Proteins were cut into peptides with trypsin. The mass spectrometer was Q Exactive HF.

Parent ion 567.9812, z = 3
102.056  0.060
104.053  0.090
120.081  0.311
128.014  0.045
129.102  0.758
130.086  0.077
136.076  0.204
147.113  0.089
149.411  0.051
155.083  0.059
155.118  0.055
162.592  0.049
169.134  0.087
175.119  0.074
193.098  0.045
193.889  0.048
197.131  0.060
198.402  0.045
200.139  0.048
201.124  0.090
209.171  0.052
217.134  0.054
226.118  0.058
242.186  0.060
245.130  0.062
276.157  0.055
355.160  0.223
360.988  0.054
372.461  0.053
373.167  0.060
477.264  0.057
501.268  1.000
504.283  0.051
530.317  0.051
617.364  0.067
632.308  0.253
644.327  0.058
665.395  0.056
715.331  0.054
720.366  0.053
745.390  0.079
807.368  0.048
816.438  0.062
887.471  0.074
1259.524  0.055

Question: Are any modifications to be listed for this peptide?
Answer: No reportable modification.

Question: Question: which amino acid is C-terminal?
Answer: It is lysine (K).

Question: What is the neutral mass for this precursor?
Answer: The expression (m/z − 1.00728) × 3 evaluates to 1700.922 Da.

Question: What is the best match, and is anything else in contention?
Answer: LKEVFPTAALMPGAEK
Confidence: 0.99

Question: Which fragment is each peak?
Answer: {"102.056": "Imm-E", "104.053": "Imm-M", "120.081": "Imm-F", "129.102": "y1-H2O", "130.086": "y1-NH3", "147.113": "y1", "155.083": "internal-PG", "217.134": "internal-FP-CO", "226.118": "internal-PGA", "242.186": "b2", "245.130": "internal-FP", "276.157": "y2", "355.160": "internal-PGAE", "501.268": "y5", "504.283": "internal-KEVF", "617.364": "b5", "632.308": "y6", "745.390": "y7", "816.438": "y8", "887.471": "y9"}

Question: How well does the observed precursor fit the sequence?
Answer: Theoretical m/z 567.9797; mass error +2.7 ppm.

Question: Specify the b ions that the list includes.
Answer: b2 and b5.

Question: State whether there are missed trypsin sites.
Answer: 1 in total, after K2.